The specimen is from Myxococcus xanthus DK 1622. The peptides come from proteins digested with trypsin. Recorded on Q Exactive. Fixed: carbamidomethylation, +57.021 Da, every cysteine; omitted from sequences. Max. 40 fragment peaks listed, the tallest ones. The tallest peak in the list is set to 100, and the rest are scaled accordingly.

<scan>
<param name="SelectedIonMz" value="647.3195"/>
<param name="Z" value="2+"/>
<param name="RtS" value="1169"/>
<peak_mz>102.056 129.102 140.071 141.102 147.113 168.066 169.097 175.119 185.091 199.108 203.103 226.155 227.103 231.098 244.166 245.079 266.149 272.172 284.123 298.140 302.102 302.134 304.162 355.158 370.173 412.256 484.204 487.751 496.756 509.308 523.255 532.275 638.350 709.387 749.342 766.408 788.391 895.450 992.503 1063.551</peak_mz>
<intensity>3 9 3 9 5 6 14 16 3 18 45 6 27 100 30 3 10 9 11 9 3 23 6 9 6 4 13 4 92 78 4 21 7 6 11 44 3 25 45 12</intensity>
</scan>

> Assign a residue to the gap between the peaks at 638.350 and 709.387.
A gap of 71.037 fits alanine (A), residue mass 71.037.

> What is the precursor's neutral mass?
1292.624 Da, obtained as 2 × (m/z − 1.00728).

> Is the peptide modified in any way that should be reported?
No modifications to list.

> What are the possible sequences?
TEAPEGAEPPAPK
Posterior probability: 99%
Runners-up: none

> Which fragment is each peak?
147.113 y1, 244.166 y2, 412.256 y4, 509.308 y5, 638.350 y6, 709.387 y7, 766.408 y8, 895.450 y9, 992.503 y10, 496.756 y10^2, 1063.551 y11, 532.275 y11^2, 231.098 b2, 302.134 b3, 129.102 y1-18, 226.155 y2-18, 487.751 y10-18^2, 284.123 b3-18, 203.103 a2, 141.102 int(AP-28), 169.097 int(AP), 199.108 int(PE-28), 227.103 int(PE), 266.149 int(PPA), 298.140 int(EAP), 355.158 int(APEG), 484.204 int(PEGAE), 102.056 immonium E